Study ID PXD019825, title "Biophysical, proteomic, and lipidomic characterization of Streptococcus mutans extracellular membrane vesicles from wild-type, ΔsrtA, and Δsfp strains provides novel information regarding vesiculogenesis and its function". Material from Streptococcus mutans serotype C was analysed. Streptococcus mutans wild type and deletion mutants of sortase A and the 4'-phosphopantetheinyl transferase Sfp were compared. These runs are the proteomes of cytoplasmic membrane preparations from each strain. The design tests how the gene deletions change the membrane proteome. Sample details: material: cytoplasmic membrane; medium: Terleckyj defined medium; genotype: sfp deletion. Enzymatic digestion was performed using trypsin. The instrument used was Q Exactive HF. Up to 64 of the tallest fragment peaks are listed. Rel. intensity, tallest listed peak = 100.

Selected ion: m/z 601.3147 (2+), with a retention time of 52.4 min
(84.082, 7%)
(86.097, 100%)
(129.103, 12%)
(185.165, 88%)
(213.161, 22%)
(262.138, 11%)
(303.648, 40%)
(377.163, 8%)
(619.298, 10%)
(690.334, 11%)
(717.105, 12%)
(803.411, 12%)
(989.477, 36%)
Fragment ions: y2+ +DK = 262.138, y3+ +D = 377.163, y5+ +EI = 619.298, y6+ +A = 690.334, y7+ +I = 803.411, y9+ +GE = 989.477, b2+ +LV = 213.161, y1-H2O+ = 129.103, a2+ = 185.165, K-NH3 immonium = 84.082, L/I immonium = 86.097
Interpretation: LVGEIAEIDDK (90%)
PTMs: none
Elemental formula: C52H88N12O20
Mass error: -7.4 ppm
Cleavages seen: 6 of 10
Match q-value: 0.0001
From protein: DUF2969 domain-containing protein (IGS65_002290, A0AAX1K484)
Protein positions: 35-45
Taxon: Streptococcus mutans
Order not fixed by the main ion series: L1-V2, G3-E4, E7-I8, D10-K11